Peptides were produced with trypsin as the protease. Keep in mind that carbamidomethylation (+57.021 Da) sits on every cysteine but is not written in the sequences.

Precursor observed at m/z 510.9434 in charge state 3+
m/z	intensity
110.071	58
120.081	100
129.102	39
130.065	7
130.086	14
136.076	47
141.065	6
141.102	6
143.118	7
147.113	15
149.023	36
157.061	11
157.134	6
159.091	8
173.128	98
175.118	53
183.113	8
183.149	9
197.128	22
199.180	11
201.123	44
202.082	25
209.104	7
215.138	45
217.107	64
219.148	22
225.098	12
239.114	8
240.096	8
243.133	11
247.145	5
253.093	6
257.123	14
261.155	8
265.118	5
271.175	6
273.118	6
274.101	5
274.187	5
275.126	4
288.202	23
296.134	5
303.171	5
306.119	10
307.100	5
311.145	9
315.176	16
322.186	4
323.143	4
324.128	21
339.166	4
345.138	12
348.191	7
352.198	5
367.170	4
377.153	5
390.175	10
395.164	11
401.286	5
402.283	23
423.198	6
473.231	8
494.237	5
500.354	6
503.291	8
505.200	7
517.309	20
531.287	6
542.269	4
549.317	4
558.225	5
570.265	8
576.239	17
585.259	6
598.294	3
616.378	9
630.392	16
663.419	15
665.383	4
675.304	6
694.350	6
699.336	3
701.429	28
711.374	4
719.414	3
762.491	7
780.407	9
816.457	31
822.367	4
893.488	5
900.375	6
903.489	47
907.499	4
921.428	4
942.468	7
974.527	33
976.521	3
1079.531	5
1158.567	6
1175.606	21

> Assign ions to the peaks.
175.118 (y1); 215.138 (a2); 243.133 (b2); 273.118 (internal-SNA); 274.101 (internal-ASD); 274.187 (y2); 345.138 (internal-ASDA); 402.283 (y3); 517.309 (y4); 630.392 (y5); 701.429 (y6); 816.457 (y7); 903.489 (y8); 974.527 (y9); 1158.567 (y11-17); 1175.606 (y11)

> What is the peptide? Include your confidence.
ELISNASDALDKVR (confidence 99%)